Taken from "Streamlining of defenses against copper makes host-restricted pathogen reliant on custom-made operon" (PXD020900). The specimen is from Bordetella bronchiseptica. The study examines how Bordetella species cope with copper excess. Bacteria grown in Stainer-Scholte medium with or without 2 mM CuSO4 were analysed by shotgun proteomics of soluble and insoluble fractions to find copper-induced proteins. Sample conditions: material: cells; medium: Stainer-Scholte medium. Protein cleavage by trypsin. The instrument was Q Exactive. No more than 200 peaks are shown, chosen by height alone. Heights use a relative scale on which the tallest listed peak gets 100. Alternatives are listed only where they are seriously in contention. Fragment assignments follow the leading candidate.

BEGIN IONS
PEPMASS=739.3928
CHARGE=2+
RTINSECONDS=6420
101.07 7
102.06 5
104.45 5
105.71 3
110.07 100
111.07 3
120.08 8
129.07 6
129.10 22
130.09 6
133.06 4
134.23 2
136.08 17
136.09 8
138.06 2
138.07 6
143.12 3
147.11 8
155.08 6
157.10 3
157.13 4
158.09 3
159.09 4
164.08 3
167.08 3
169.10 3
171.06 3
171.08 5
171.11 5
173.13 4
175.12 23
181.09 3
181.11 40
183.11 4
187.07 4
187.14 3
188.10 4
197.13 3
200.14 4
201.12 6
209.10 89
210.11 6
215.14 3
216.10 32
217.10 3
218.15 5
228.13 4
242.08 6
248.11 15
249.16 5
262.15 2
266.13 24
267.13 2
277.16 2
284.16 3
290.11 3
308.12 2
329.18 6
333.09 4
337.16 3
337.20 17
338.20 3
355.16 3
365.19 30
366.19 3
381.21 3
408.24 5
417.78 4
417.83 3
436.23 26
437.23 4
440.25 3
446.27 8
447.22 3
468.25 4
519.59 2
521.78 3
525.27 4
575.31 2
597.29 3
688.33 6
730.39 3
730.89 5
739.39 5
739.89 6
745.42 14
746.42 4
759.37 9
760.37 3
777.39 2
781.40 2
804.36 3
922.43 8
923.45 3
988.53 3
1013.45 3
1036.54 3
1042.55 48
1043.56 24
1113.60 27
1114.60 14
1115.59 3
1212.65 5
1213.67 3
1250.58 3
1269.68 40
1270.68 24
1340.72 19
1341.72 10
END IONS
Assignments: 175.12 -> y1+, 262.15 -> y2+, 446.27 -> y4+, 575.31 -> y5+, 745.42 -> y7+, 1042.55 -> y10+, 521.78 -> y10++, 1113.60 -> y11+, 1212.65 -> y12+, 1269.68 -> y13+, 1340.72 -> y14+, 209.10 -> b2+, 266.13 -> b3+, 365.19 -> b4+, 436.23 -> b5+, 158.09 -> y1-NH3+, 248.11 -> b3-H2O+, 181.11 -> a2+, 337.20 -> a4+, 408.24 -> a5+, 730.39 -> precursor-H2O++, 739.39 -> precursor++, 101.07 -> int(AG-CO), 129.07 -> int(AG), 129.10 -> int(GV-CO), 143.12 -> int(VA-CO), 157.10 -> int(GV), 169.10 -> int(AP), 171.11 -> int(VA), 173.13 -> int(LS-CO), 183.11 -> int(LS-H2O), 187.07 -> int(EG), 201.12 -> int(LS), 228.13 -> int(AGV), 355.16 -> int(PAEG), 468.25 -> int(PAEGI), 597.29 -> int(PAEGIE), 102.06 -> immonium E, 110.07 -> immonium H, 111.07 -> immonium H 13C, 210.11 -> b2+ 13C, 338.20 -> a4+ 13C, 366.19 -> b4+ 13C, 437.23 -> b5+ 13C, 730.89 -> precursor-H2O++ 13C, 739.89 -> precursor++ 13C, 746.42 -> y7+ 13C, 1043.56 -> y10+ 13C, 1114.60 -> y11+ 13C, 1270.68 -> y13+ 13C, 1341.72 -> y14+ 13C
Top hit: HAGVAPAEGIEALSR
Estimated probability: 99%
PTMs: none
Mass error: +1.7 ppm
Cleavages seen: 10 of 14
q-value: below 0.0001
Species: Bordetella bronchiseptica